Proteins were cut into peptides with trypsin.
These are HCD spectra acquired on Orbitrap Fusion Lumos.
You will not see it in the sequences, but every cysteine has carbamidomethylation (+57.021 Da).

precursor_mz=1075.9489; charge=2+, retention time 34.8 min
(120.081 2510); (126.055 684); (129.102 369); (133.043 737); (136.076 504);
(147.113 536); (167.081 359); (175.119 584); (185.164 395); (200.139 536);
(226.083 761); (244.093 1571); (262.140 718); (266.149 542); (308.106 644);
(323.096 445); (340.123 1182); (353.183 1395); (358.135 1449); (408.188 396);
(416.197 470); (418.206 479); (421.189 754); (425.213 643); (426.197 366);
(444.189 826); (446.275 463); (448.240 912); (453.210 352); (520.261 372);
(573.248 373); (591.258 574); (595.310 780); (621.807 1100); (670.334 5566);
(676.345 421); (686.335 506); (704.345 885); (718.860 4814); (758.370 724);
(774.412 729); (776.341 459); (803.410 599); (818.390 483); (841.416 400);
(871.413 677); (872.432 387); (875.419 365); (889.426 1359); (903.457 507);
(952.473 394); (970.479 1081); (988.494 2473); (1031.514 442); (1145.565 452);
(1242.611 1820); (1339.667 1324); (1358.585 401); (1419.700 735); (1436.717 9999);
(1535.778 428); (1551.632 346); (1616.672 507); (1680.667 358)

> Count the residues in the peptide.
It contains 17 residues.

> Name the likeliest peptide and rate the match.
ENNIEECDLEM(ox)YFSVDK
Match confidence: 98%

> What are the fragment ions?
| m/z | ion |
|---|---|
| 147.113 | y1 |
| 262.140 | y2 |
| 448.240 | y4 |
| 595.310 | y5 |
| 758.370 | y6 |
| 1551.632 | y12 |
| 1680.667 | y13 |
| 244.093 | b2 |
| 358.135 | b3 |
| 129.102 | y1-18 |
| 1358.585 | y11-64 |
| 1616.672 | y13-64 |
| 226.083 | b2-18 |
| 340.123 | b3-18 |
| 453.210 | b4-18 |
| 120.081 | imm. F |
| 133.043 | imm. C(cam) |
| 136.076 | imm. Y |
Probable co-eluting peptide: VLSSSGSEAAVPSVCFLVPPPNQEAQEAVTR [z=3] - y1 175.119, y4 446.275, y7 774.412, b9 818.390, b10 889.426, y8 903.457, b11 988.494, y9 1031.514, y11 1242.611, y12 1339.667, y13 1436.717, y14 1535.778